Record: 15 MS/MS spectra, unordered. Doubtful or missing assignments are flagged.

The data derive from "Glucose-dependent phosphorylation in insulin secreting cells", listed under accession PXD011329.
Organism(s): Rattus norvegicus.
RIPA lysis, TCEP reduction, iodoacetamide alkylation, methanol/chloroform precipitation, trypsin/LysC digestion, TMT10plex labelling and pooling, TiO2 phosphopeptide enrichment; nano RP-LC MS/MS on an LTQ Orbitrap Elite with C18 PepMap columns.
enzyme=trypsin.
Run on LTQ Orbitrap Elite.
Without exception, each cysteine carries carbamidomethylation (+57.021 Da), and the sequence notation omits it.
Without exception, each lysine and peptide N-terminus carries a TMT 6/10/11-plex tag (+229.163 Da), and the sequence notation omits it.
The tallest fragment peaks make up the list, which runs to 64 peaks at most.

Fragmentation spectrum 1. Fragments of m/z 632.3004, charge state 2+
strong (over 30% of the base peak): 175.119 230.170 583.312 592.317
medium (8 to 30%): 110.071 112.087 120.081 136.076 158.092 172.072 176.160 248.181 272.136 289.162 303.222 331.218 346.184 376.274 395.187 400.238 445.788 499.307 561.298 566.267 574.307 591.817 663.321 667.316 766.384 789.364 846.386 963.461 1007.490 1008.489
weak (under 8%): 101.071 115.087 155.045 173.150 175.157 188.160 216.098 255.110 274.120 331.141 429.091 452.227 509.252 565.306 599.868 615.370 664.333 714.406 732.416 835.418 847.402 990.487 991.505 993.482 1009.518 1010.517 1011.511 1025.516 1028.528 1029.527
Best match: TS(+79.97)VSQYNR
How sure: almost certain
Lower-ranked matches: none found
Explained intensity: 34%
What each peak is: Imm-Q 101.07, Imm-R-NH3 112.09, Imm-Y 136.08, y1-NH3 158.09, y1 175.12, whole tag 230.17, y2-NH3 272.14, y2 289.16, a1 303.22, b1 331.22, b2-H3PO4 400.24, y3 452.23, b3-H3PO4 499.31, p-H3PO4++ 583.31, y5 667.32, y6 766.38, b7-H3PO4 991.51

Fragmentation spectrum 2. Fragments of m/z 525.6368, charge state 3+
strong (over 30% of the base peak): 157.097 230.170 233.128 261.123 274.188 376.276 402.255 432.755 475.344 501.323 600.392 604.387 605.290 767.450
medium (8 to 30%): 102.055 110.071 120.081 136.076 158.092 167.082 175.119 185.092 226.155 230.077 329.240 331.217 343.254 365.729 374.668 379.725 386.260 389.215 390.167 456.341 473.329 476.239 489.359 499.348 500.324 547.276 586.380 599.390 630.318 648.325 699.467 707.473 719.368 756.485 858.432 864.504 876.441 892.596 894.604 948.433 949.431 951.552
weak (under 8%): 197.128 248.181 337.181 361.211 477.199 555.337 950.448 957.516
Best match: TAVVVGTITDDVR
How sure: almost certain
Lower-ranked matches: none found
Explained intensity: 33%
What each peak is: y1-NH3 158.09, y1 175.12, whole tag 230.17, y2 274.19, b1 331.22, y3 389.22, b2 402.26, a3 473.33, b3 501.32, b4 600.39, y5 605.29, b5 699.47, b6 756.49, y8-H2O 858.43, y8 876.44

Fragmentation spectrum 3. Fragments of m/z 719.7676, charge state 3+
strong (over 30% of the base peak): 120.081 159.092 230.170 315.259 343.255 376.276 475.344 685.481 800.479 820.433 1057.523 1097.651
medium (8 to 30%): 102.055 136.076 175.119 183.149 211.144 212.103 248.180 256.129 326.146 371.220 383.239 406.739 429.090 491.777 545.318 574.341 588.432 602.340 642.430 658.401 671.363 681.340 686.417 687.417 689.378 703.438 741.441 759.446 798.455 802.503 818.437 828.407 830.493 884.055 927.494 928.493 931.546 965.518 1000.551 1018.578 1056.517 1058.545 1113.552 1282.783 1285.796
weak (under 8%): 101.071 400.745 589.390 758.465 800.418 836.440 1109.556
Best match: ESVLTATSILNNPIVK
How sure: almost certain
Lower-ranked matches: none found
Explained intensity: 31%
What each peak is: Imm-E 102.06, whole tag 230.17, NNP internal 326.15, y1 376.28, y2 475.34, b3 545.32, y3 588.43, b4 658.40, y4 685.48, b5-H2O 741.44, b5 759.45, b6 830.49, b7 931.55, b8-H2O 1000.55, b8 1018.58

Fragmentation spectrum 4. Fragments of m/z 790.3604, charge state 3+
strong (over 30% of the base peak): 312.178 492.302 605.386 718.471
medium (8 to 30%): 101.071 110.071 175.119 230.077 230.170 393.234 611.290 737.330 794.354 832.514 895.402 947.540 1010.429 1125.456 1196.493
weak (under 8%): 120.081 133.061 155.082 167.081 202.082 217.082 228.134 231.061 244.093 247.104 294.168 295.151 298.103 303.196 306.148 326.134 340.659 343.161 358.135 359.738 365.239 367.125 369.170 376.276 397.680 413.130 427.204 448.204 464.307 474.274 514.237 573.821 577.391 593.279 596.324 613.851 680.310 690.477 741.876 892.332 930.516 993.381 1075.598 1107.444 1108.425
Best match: YVLLNDQADDTGGS(+79.97)PSDHR
How sure: almost certain
Lower-ranked matches: none found
Explained intensity: 90%
What each peak is: Imm-Q 101.07, Imm-H 110.07, y1 175.12, ND-CO internal 202.08, DT internal 217.08, LN internal 228.13, ND internal 230.08, whole tag 230.17, DD internal 231.06, DQ internal 244.09, y2-H2O 294.17, y2-NH3 295.15, y5++ 306.15, y2 312.18, y6-H3PO4++ 340.66, LND internal 343.16, NDQ internal 358.14, a1 365.24, y7-H3PO4++ 369.17, b1 393.23, y8-H3PO4++ 397.68, y3 427.20, y9-H3PO4++ 448.20, a2 464.31, b2 492.30, y4 514.24, a3 577.39, y5-H2O 593.28, b3 605.39, y5 611.29, y6-H3PO4 680.31, a4 690.48, b4 718.47, y7-H3PO4 737.33, y8-H3PO4 794.35, b5 832.51, y8 892.33, y9-H3PO4 895.40, b6-NH3 930.52, b6 947.54, y9 993.38, y10-H3PO4 1010.43, b7 1075.60, y11-H3PO4 1125.46, y12-H3PO4 1196.49

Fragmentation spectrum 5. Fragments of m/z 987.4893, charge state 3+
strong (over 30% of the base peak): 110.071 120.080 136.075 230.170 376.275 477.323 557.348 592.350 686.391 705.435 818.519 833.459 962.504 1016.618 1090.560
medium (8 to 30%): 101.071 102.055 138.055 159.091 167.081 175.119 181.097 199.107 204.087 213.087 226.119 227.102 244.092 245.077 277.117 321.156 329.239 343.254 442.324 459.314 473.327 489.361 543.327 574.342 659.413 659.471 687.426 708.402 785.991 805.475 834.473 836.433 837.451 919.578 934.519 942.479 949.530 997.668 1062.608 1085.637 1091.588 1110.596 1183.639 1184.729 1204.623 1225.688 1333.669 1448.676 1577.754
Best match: VLDEFEQNEDETVS(+79.97)PTLLDTK
How sure: almost certain
Lower-ranked matches: none found
Explained intensity: 63%
What each peak is: Imm-Q 101.07, Imm-E 102.06, Imm-F 120.08, PT-H2O internal 181.10, PT internal 199.11, whole tag 230.17, NE internal 244.09, DE internal 245.08, EF internal 277.12, b1 329.24, y1 376.28, b2 442.32, y2-H2O 459.31, y2 477.32, y8-H3PO4++ 543.33, b3 557.35, y3-H2O 574.34, y3 592.35, b4 686.39, y4-H2O 687.43, y4 705.44, y5 818.52, b5 833.46, y6 919.58, b6 962.50, y7 1016.62, y8-H3PO4 1085.64, b7 1090.56, b10 1448.68

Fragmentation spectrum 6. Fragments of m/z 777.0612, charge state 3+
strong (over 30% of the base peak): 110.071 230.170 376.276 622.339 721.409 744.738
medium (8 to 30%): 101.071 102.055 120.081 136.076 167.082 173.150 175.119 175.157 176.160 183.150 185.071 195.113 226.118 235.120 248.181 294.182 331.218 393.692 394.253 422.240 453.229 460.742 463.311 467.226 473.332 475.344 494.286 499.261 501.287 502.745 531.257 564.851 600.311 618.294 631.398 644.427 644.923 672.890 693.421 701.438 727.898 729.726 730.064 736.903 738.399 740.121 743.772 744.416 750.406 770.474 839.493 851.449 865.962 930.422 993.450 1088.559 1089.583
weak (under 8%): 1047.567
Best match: TTS(+79.97)PSSDTDLLDRPASK
How sure: highly likely
Lower-ranked matches: TT(+79.97)SPSSDTDLLDRPASK (less likely)
Explained intensity: 28%
What each peak is (top candidate): whole tag 230.17, b1 331.22, y1 376.28, y5++ 394.25, y2 463.31, b3-H3PO4 501.29, y8++ 564.85, y4 631.40, y10++ 672.89, y5-NH3 770.47, y14++ 865.96

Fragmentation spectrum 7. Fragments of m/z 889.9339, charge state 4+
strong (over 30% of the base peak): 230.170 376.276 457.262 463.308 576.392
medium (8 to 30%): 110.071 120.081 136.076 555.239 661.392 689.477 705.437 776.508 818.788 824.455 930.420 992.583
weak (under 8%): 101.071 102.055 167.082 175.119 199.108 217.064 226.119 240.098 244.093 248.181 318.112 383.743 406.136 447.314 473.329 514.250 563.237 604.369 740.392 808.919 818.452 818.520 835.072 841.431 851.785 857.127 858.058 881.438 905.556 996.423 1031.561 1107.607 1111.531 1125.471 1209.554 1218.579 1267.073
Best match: SGT(+79.97)PTQDEMMDKPTSSSVDTM(+15.99)SLLSK
How sure: more likely than not
Lower-ranked matches: S(+79.97)GTPTQDEMMDKPTSSSVDTM(+15.99)SLLSK (less likely)
What each peak is (top candidate): Imm-Q 101.07, Imm-E 102.06, PT internal 199.11, whole tag 230.17, QD internal 244.09, y1 376.28, b3-H3PO4 457.26, y2 463.31, b3 555.24, y3 576.39, y4 689.48, y5 776.51, b12-H3PO4++ 881.44, b12++ 930.42, b7 996.42, b8 1125.47, b18++ 1209.55, b19++ 1267.07

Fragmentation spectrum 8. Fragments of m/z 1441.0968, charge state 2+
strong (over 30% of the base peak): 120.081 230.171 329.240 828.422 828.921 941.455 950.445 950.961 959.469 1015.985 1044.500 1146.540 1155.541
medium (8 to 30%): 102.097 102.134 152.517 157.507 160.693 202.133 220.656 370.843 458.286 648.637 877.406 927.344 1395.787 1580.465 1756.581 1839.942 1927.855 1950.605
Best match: no reliable match

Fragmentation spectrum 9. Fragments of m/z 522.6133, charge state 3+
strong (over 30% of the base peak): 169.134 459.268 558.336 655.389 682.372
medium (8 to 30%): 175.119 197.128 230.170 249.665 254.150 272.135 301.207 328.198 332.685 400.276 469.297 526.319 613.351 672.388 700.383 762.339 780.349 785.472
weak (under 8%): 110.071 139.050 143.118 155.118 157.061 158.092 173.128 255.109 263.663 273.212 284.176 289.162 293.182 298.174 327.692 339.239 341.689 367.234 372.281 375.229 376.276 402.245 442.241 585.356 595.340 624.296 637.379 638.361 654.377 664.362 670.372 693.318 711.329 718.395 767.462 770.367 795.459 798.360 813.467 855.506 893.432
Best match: AVS(+79.97)GSSLPVGINR
How sure: almost certain
Lower-ranked matches: none found
Explained intensity: 71%
What each peak is: y1-NH3 158.09, PV-CO internal 169.13, y1 175.12, PV internal 197.13, whole tag 230.17, PVG internal 254.15, y2-NH3 272.14, a1 273.21, y2 289.16, SLP internal 298.17, b1 301.21, y6++ 328.20, LPVG internal 367.23, a2 372.28, b2 400.28, y3 402.25, y4-NH3 442.24, y4 459.27, b3-H3PO4 469.30, b4-H3PO4 526.32, y5 558.34, b5-H3PO4 613.35, b4 624.30, y6-NH3 638.36, y6 655.39, b5-H2O 693.32, b6-H3PO4 700.38, b5 711.33, a6 770.37, b6-H2O 780.35, b6 798.36, b7-H3PO4 813.47, y8 855.51, b7-H2O 893.43

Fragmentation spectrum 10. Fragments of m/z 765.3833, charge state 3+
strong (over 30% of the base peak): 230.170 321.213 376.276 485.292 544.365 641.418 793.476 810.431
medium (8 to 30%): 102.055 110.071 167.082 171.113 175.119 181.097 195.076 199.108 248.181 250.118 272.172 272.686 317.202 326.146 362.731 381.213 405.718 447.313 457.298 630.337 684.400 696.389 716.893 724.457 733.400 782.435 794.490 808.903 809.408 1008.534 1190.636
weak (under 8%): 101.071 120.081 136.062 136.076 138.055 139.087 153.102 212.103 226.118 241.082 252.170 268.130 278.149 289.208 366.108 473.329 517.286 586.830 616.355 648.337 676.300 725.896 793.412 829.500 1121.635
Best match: SPAPNNPTLS(+79.97)PST(+79.97)PPAK
How sure: highly likely
Lower-ranked matches: SPAPNNPTLSPS(+79.97)T(+79.97)PPAK (less likely)
Explained intensity: 65%
What each peak is (top candidate): PT-CO internal 171.11, PT-H2O internal 181.10, PT internal 199.11, PN internal 212.10, whole tag 230.17, y3++ 272.69, a1 289.21, b1 317.20, y4++ 321.21, PNN internal 326.15, y5-H3PO4++ 362.73, PST(+79.97) internal 366.11, y1 376.28, y2 447.31, a3 457.30, b3 485.29, y3 544.37, y4 641.42, b5 696.39, y5-H3PO4 724.46, a6 782.44, b6 810.43, b8 1008.53, b10-H3PO4 1190.64

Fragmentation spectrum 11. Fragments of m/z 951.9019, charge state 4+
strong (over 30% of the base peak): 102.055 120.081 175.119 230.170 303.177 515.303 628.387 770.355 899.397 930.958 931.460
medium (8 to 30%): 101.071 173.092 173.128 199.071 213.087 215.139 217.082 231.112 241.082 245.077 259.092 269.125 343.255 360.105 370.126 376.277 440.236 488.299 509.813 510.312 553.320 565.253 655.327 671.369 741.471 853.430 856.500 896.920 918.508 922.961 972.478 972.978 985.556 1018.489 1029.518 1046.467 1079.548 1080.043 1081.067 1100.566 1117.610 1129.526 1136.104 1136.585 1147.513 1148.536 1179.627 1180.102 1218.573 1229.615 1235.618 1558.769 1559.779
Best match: DGLLLDEDEEEEEAAESEEDDNLS(+79.97)S(+79.97)VLHQR
How sure: more likely than not
Lower-ranked matches: DGLLLDEDEEEEEAAES(+79.97)EEDDNLS(+79.97)SVLHQR (less likely); DGLLLDEDEEEEEAAES(+79.97)EEDDNLSS(+79.97)VLHQR (less likely)
What each peak is (top candidate): Imm-Q 101.07, Imm-E 102.06, y1 175.12, whole tag 230.17, y2 303.18, DED internal 360.11, y3 440.24, b3 515.30, y4 553.32, b4 628.39, b5 741.47, b6 856.50, b8 1100.57, b9 1229.62

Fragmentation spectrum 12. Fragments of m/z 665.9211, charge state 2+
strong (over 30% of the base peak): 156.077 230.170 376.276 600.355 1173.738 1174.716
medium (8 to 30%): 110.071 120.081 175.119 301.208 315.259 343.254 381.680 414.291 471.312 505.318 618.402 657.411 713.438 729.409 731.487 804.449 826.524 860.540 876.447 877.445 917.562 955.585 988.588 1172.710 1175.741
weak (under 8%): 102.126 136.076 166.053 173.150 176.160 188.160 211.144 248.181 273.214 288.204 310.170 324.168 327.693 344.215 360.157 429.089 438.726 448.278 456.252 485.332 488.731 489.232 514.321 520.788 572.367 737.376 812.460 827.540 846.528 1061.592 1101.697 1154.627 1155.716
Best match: LQELLEK
How sure: about even
Lower-ranked matches: ALADLIEK (about even)
What each peak is (top candidate): whole tag 230.17, a1 315.26, b1 343.25, y1 376.28, b2 471.31, y2 505.32, b3 600.36, y3 618.40, p-NH3++ 657.41, b4 713.44, y4 731.49, b5 826.52, y6 988.59

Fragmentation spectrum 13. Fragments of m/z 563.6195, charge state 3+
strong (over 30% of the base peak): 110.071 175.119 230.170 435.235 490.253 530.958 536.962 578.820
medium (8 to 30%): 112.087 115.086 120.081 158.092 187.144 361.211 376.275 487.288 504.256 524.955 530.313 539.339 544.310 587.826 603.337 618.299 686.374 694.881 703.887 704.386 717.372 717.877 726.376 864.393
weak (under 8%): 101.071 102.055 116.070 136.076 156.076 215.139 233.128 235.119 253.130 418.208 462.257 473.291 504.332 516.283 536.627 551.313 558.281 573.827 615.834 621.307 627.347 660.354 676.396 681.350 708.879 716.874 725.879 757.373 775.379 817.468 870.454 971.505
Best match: MEITIRNS(+79.97)PYR
How sure: almost certain
Lower-ranked matches: none found
Explained intensity: 56%
What each peak is: Imm-E 102.06, Imm-R-NH3 112.09, Imm-Y 136.08, y1-NH3 158.09, y1 175.12, IT-CO internal 187.14, IT internal 215.14, whole tag 230.17, b1 361.21, y3-NH3 418.21, y3 435.24, a2 462.26, b6++ 487.29, b2 490.25, y4-H3PO4 504.26, p-H3PO4+++ 530.96, b7++ 544.31, y9-H3PO4++ 551.31, b8-H3PO4++ 578.82, b3 603.34, y10-H3PO4++ 615.83, y5-H3PO4 618.30, b9-H3PO4++ 627.35, b4-H2O 686.37, b4 704.39, b10-H3PO4++ 708.88, b5 817.47

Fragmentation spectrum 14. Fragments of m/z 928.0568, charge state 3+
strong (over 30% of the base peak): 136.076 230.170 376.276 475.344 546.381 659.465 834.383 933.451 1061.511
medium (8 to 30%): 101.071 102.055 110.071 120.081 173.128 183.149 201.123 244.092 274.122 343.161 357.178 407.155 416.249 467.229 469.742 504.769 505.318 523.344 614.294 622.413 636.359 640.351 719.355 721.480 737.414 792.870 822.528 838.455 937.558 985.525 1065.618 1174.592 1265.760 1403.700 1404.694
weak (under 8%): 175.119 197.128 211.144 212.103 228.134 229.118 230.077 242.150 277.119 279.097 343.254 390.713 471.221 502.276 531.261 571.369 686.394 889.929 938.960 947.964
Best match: LLDDHDYGS(+79.97)WGNYNNPLYDDS
How sure: more likely than not
Lower-ranked matches: LLDDHDY(+79.97)GSWGNYNNPLYDDS (less likely); LLDDHDYGSWGNY(+79.97)NNPLYDDS (less likely)
What each peak is (top candidate): Imm-H 110.07, Imm-Y 136.08, whole tag 230.17, b1 343.25, b6++ 469.74, b3 571.37, b9-H3PO4++ 614.29, b4 686.39, b12-H3PO4++ 792.87

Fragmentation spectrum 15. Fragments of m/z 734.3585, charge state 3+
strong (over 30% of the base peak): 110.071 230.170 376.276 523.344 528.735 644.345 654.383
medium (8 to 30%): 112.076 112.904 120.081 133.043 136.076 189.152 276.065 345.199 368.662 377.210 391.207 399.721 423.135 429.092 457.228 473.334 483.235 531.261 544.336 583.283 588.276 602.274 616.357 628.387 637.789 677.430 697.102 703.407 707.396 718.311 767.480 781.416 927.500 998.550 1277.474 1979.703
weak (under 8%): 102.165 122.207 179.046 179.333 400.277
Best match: DEGLHCDFACLMFK
How sure: almost certain
Lower-ranked matches: none found
Explained intensity: 65%
What each peak is: Imm-H 110.07, Imm-F 120.08, Imm-C(cam) 133.04, whole tag 230.17, CD internal 276.07, b1 345.20, y1 376.28, b5++ 391.21, CDF internal 423.14, y2 523.34, b7++ 528.74, b3 531.26, b8++ 602.27, b9++ 637.79, b4 644.35, y3 654.38, y4 767.48, b5 781.42, y5 927.50, y6 998.55